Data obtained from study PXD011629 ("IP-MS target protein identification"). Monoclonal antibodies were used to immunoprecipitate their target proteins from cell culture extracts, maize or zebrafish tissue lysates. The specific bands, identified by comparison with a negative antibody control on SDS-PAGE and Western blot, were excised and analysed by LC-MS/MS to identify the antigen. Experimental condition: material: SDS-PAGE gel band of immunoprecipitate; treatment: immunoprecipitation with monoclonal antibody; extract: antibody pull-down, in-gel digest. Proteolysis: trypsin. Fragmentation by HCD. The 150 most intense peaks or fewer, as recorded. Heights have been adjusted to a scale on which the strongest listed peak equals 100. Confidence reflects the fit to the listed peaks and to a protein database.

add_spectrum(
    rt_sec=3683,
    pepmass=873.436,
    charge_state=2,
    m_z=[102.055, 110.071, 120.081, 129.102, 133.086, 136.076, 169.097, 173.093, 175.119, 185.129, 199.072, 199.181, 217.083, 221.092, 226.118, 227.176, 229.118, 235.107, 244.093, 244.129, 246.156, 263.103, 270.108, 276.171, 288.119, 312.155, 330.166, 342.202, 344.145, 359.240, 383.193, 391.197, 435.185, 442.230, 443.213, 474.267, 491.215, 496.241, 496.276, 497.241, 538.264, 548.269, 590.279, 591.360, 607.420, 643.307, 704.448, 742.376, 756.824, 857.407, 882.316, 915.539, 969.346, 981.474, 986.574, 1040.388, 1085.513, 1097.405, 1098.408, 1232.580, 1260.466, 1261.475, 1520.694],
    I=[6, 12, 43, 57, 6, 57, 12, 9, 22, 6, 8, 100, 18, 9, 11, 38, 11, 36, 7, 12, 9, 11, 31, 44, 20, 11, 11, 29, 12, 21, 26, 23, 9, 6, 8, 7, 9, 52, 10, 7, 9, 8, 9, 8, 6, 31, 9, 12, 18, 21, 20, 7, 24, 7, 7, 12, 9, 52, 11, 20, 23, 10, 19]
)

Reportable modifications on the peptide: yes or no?
Yes, report deamidation on N13.

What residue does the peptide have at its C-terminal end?
That is serine (S).

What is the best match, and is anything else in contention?
1. LLDTAFDLDVFKN[Deamidated]FS, probability 0.98

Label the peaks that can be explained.
120.081 imm F
199.181 a2
227.176 b2
235.107 y2-H2O
270.108 int. DTA-H2O
288.119 int. DTA
312.155 int. LDT-H2O
330.166 int. LDT
342.202 b3
344.145 int. DLD
391.197 int. FKN[Deamidated]
435.185 int. DTAF
443.213 int. DLDV
491.215 int. FDLD
496.241 y4
496.276 b5-H2O
497.241 y4 isotope
538.264 int. FKN[Deamidated]F
643.307 y5
742.376 y6
857.407 y7
1085.513 y9
1232.580 y10

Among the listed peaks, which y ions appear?
y4, y5, y6, y7, y9 and y10.

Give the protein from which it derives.
2-oxoglutarate dehydrogenase complex component E1 (OGDH, Q02218, Homo sapiens), residues 1009 to 1023.